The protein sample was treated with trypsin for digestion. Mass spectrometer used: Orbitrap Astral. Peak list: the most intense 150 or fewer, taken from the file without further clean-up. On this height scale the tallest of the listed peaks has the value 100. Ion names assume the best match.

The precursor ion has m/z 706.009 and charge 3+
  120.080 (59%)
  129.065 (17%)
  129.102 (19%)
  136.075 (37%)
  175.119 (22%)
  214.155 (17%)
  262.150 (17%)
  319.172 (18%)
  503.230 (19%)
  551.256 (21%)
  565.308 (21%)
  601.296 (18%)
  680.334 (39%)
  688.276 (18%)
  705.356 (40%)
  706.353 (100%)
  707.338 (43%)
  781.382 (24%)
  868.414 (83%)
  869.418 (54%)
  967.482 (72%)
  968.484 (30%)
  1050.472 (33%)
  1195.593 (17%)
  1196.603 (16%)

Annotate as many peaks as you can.
y1 +R 175.119
y2 +S 262.150
y3 +G 319.172
y5 +FV 565.308
y6 +D 680.334
y7 +T 781.382
y8 +S 868.414
y9 +V 967.482
y11 +EV 1195.593
b9 1050.472
b5-H2O 601.296
a2 214.155
F immonium 120.080
Y immonium 136.075
y8 isotope 869.418
y9 isotope 968.484
y11 isotope 1196.603

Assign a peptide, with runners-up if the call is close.
QIDYVSSQEVVSTDFVGSR
ID confidence: confident, 99%
Alternatives: none in contention